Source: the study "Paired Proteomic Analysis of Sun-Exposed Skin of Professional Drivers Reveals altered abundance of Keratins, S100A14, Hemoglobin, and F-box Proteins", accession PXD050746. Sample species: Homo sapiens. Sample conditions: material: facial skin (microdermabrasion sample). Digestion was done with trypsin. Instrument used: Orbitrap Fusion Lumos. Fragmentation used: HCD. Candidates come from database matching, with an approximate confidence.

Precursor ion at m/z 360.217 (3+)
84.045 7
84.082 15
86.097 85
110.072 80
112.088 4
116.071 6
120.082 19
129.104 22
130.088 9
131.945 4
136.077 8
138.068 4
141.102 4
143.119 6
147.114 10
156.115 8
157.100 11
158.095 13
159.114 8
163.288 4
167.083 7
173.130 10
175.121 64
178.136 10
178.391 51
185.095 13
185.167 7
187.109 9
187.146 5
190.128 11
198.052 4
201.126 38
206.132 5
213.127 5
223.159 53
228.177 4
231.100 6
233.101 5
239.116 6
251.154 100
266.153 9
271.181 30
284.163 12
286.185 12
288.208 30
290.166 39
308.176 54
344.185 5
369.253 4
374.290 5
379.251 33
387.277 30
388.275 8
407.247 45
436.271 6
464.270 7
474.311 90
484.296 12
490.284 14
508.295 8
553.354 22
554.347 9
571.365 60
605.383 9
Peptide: HLGVTPSVIR
P(correct): 99%
Competing matches: nothing close
Monoisotopic mass: 1077.6295 Da; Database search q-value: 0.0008; Protein: Tripeptidyl-peptidase 1 (TPP1, O14773); Species: Homo sapiens; Specificity: one end was not made by the enzyme
Peaks accounted for:
imm L/I	86.097
imm H	110.072
imm R-NH3	112.088
GV-CO internal	129.104
GV internal	157.100
y1-NH3	158.095
SV-CO internal	159.114
PS-H2O internal	167.083
VT-CO internal	173.130
y1	175.121
PS internal	185.095
SV internal	187.109
VT internal	201.126
a2	223.159
b2	251.154
PSV-H2O internal	266.153
y2-NH3	271.181
PSV internal	284.163
y5^2+	286.185
y2	288.208
b3-H2O	290.166
b3	308.176
a4	379.251
y3	387.277
b4	407.247
y4	474.311
b5-H2O	490.284
b5	508.295
y5-H2O	553.354
y5	571.365